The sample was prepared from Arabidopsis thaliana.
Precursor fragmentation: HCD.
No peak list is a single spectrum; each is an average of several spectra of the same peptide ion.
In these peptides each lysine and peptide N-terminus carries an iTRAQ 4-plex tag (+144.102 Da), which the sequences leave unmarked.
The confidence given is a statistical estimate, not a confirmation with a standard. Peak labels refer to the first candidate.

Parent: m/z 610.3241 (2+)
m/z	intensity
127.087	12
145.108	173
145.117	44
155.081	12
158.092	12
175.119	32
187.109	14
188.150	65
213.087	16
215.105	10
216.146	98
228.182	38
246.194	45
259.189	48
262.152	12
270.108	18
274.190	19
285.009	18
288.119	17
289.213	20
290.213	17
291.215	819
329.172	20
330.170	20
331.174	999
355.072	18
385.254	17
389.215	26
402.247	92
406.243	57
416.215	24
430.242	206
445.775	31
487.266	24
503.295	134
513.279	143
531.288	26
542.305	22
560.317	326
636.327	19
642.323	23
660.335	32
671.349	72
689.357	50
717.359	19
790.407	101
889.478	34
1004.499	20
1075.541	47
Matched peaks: 291.215 is y1 +K | 406.243 is y2 +D | 503.295 is y3 +P | 560.317 is y4 +G | 689.357 is y5 +E | 790.407 is y6 +T | 889.478 is y7 +V | 1004.499 is y8 +D | 216.146 is b1 +A | 331.174 is b2 +D | 430.242 is b3 +V | 531.288 is b4 +T | 660.335 is b5 +E | 717.359 is b6 +G | 274.190 is y1-NH3 | 389.215 is y2-NH3 | 542.305 is y4-H2O | 671.349 is y5-H2O | 513.279 is b4-H2O | 642.323 is b5-H2O | 188.150 is a1 | 402.247 is a3 | 127.087 is int GP-CO | 155.081 is int GP | 187.109 is int DV-CO | 213.087 is int PD | 215.105 is int DV | 270.108 is int GPD | 288.119 is int TEG | 330.170 is int VTE | 145.108 is cleaved tag
Possible identities: {"ADVTEGPDK": "firm, 99%"}
Explained intensity: 88% | Bonds covered: 8 of 8 | Source protein: Uncharacterized protein At2g34460, chloroplastic (At2g34460, Q8H124) | Position in protein: 98-106 | Taxon: Arabidopsis thaliana | Stretches of unproven order: none